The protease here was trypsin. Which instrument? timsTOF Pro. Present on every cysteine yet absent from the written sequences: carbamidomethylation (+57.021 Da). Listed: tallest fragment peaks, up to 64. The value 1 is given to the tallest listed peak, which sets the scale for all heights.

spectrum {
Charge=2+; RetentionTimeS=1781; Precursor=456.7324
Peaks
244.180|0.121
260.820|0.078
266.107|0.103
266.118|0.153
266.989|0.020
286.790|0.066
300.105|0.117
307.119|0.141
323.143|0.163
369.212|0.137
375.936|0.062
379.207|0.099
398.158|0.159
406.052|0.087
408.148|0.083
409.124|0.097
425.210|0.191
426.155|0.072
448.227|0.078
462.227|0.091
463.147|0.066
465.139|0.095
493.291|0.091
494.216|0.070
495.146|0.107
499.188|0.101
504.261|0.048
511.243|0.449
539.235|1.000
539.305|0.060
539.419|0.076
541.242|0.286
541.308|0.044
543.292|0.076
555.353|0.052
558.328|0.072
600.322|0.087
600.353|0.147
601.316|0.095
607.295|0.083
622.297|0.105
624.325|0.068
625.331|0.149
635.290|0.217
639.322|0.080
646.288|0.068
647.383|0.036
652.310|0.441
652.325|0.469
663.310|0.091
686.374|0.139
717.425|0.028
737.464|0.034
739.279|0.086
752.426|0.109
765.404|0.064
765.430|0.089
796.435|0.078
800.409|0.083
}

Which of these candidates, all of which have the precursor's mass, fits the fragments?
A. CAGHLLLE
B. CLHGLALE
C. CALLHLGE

A, which is CAGHLLLE.

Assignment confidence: 0.98
Ions assigned:
379.207  int AGHL
398.158  a4
408.148  b4-H2O
426.155  b4
448.227  prec-NH3++
511.243  a5
539.235  b5
624.325  a6
652.325  b6
752.426  y7
765.404  b7